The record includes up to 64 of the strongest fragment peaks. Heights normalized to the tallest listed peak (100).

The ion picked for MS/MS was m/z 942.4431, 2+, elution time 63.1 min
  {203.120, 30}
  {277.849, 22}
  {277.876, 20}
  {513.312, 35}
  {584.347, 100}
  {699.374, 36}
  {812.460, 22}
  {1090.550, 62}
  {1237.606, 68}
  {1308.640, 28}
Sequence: VMESEAFDYLDAPIQR (90%)
PTMs: none | Chemical formula: C83H126N20O28S | Precursor error: -2.9 ppm | Bond coverage: 7 of 15 | Source protein: Pyruvate dehydrogenase E1 component subunit beta, mitochondrial (PDB1, P32473) | Location: 315-330 | Neutral mass: 1882.872 Da | Specificity: one end was not made by the enzyme | Order taken from the database: V1-E5, D8-Y9, P13-R16
Ion assignments: a2 at 203.120, y4 at 513.312, y5 at 584.347, y6 at 699.374, y7 at 812.460, y9 at 1090.550, y10 at 1237.606, y11 at 1308.640

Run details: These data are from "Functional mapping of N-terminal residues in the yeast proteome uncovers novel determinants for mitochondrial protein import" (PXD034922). The sample is from Saccharomyces cerevisiae. Recorded for this sample: strain: BY4741; material: cells; genotype: NAT3-protein A tagged; treatment: bait Nat3p (NatB); extract: IgG affinity purification of translating ribosomes (sel-TRAP). Digestion: trypsin. Precursors were fragmented using HCD; instrument: Q Exactive.